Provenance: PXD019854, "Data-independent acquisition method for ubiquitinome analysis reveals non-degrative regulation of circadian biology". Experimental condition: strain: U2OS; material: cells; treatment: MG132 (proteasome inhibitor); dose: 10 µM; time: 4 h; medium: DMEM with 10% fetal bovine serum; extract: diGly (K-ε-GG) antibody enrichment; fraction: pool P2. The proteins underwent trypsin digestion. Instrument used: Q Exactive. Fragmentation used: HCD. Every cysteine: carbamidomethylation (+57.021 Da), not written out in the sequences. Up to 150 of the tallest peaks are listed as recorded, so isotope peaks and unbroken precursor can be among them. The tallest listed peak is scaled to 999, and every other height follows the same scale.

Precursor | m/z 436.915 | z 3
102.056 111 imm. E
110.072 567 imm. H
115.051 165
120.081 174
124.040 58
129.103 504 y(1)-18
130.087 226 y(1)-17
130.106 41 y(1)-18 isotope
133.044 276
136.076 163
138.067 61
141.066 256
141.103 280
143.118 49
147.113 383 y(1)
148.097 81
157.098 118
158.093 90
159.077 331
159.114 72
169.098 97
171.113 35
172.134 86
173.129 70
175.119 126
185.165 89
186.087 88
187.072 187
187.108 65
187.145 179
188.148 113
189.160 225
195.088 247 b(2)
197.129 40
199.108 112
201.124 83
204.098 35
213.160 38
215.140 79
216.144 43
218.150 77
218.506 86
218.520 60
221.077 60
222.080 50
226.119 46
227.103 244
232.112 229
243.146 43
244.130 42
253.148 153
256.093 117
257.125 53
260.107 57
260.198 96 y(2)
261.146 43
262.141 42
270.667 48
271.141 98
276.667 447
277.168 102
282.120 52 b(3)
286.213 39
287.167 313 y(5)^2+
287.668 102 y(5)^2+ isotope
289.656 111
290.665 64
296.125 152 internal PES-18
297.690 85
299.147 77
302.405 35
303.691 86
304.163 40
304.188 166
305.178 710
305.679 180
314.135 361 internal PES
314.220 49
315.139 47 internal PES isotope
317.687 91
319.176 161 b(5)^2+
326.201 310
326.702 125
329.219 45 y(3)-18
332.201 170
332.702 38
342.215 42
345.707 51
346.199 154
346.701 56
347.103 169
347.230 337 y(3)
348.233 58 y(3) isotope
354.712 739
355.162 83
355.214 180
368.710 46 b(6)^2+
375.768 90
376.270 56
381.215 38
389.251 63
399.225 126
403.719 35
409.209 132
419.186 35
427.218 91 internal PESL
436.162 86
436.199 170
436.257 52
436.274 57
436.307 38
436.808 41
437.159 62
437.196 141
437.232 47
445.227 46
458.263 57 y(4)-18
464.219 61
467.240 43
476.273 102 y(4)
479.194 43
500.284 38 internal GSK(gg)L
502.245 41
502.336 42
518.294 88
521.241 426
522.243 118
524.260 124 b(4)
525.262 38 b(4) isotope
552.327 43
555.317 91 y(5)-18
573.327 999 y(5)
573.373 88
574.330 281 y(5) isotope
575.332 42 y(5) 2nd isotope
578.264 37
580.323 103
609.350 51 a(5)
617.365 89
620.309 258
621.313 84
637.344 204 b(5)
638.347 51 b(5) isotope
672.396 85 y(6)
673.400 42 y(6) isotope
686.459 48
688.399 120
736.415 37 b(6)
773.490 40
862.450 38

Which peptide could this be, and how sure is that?
1. HGSK(gg)LVPESLK: high, 99%

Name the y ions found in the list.
y1, y2, y3, y4, y5 and y6.

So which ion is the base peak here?
mz=573.327; ion=y(5); description=the last 5 residues (PESLK), charge 1+

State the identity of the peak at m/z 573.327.
The signal at m/z 573.327 is annotated y(5): the last 5 residues (PESLK), charge 1+.

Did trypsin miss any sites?
Zero missed sites.